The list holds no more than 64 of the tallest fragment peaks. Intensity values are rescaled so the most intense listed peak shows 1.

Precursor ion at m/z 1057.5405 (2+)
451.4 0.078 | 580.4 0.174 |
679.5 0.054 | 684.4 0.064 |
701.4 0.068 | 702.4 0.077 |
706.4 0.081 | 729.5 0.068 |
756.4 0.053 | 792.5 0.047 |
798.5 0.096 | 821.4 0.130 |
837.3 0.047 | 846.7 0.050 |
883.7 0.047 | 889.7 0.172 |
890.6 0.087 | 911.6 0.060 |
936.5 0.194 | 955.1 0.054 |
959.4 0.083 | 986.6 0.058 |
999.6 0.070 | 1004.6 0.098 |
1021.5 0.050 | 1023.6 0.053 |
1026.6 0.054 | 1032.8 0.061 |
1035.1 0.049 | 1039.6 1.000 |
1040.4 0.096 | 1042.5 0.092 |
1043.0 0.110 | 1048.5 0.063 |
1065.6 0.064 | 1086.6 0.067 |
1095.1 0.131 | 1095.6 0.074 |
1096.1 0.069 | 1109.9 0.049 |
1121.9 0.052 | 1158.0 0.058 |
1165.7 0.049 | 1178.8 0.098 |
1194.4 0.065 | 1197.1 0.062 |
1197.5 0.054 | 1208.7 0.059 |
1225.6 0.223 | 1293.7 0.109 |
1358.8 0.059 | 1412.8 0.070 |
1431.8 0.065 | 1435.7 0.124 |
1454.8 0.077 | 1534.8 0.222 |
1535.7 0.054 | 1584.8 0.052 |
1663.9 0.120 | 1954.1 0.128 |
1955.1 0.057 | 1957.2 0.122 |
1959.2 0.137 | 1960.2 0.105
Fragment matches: y_1 (451.4); y_2 (580.4); y_3 (679.5); y_4 (792.5); y_5 (889.7); y_7 (1178.8); y_8 (1293.7); b_3 (706.4); b_4 (821.4); b_5 (936.5); b_6 (1065.6); b_7 (1225.6); b_9 (1435.7); b_10 (1534.8); b_11 (1663.9); b_6-NH3 (1048.5); a_7 (1197.5); y_5 iso1 (890.6); b_10 iso1 (1535.7)
Candidate peptides:
  [TMTpro]-C[Carbamidomethyl]LQDDEC[Carbamidomethyl]PLVEK[TMTpro] | firm
Error: -0.8 ppm | Matched intensity: 34% | Bonds covered: 9 of 11 | Observed mass: 2113.066 Da | Residues whose order the peaks leave open: C1-Q3

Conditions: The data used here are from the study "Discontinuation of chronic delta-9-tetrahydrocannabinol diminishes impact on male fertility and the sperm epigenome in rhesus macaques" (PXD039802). Sample origin: Macaca mulatta. Conditions of this sample: run type: fraction series; material: seminal fluid; mixed conditions: pre-THC, moderate THC, heavy THC and post-discontinuation samples plus pooled reference. Protease used: trypsin. Mass spectrometer: Orbitrap Fusion. Fragment m/z values are accurate only to about 0.5.